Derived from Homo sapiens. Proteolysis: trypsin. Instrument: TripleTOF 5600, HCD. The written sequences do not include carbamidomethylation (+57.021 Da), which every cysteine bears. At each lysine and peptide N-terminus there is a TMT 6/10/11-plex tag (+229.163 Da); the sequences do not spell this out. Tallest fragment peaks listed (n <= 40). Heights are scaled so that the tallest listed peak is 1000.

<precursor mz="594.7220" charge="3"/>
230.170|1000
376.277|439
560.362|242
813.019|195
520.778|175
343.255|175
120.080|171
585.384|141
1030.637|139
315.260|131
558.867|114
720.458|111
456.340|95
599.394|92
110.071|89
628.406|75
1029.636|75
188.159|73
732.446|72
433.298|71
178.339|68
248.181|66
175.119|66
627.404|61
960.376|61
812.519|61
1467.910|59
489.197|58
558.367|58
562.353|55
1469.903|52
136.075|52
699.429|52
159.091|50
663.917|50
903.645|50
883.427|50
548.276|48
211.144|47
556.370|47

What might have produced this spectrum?
  ILEFFGLKK (99%)

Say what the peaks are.
immonium F at 120.08 | cleaved tag at 230.17 | a1 at 315.26 | b1 at 343.26 | y1 at 376.28 | b2 at 456.34 | b3 at 585.38 | y6^2+ at 599.39 | y7^2+ at 663.92 | y8^2+ at 720.46 | b4 at 732.45 | y4 at 903.65

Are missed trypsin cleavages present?
Cleavage was missed after K8, for a total of 1.